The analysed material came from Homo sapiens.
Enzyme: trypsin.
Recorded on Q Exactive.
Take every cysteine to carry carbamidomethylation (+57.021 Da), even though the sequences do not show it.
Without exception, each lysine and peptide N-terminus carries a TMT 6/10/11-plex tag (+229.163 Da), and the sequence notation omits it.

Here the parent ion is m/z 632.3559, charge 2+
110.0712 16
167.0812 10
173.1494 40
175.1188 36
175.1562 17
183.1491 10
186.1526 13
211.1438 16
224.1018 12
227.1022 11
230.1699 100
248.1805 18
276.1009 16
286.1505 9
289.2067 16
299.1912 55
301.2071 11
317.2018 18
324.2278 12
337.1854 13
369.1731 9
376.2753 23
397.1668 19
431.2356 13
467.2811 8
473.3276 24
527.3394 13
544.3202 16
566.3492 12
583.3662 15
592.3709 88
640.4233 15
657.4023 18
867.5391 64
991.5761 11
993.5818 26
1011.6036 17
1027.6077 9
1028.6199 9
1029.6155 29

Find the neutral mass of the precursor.
Neutral mass = 2 × (m/z − 1.00728) = 1262.697 Da.

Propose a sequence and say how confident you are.
1. S(ph)PLLLGAQR [99%]

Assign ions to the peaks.
cleaved tag at 230.1699, y8 at 867.5391, y1 at 175.1188, b1 at 397.1668, y6 at 657.4023, y5 at 544.3202, parent-H3PO4^2 at 583.3662, y4 at 431.2356, internal-PLL at 324.2278, y2-NH3 at 286.1505, a1 at 369.1731

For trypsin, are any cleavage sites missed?
Count: 0.

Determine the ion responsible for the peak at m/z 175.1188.
At m/z 175.1188: y1, corresponding to the last residue (R), charge 1+.